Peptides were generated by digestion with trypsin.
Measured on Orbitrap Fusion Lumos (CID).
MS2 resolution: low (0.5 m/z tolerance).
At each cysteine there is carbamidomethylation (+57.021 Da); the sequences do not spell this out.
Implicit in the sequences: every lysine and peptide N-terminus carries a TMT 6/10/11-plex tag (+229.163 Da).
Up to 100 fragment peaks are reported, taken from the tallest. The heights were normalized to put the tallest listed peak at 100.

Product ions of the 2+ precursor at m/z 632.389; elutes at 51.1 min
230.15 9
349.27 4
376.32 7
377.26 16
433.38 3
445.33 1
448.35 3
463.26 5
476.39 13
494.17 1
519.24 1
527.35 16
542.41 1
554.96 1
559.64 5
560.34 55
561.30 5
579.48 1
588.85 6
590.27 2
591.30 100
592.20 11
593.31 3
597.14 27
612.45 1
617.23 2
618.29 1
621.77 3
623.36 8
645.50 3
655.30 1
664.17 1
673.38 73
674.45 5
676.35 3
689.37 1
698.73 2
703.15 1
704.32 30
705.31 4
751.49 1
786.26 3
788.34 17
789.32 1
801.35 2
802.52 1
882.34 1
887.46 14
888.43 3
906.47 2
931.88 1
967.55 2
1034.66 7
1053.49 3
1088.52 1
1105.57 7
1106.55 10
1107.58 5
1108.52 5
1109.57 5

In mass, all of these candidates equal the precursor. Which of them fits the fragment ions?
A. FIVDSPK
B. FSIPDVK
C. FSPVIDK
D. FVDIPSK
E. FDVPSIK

D, that is, FVDIPSK. A count of matched b and y ions gives 6 for A, 7 for B, 6 for C, 11 for D and 6 for E.

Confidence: secure
Ions assigned:
591.30	b3
673.38	y4
560.34	y3
704.32	b4
788.34	y5
377.26	b1
887.46	y6
476.39	b2
592.20	b3 13C
623.36	precursor-H2O²⁺
376.32	y1
561.30	y3 13C
463.26	y2
674.45	y4 13C
349.27	a1
705.31	b4 13C
676.35	a4
448.35	a2
801.35	b5
802.52	b5 13C
789.32	y5 13C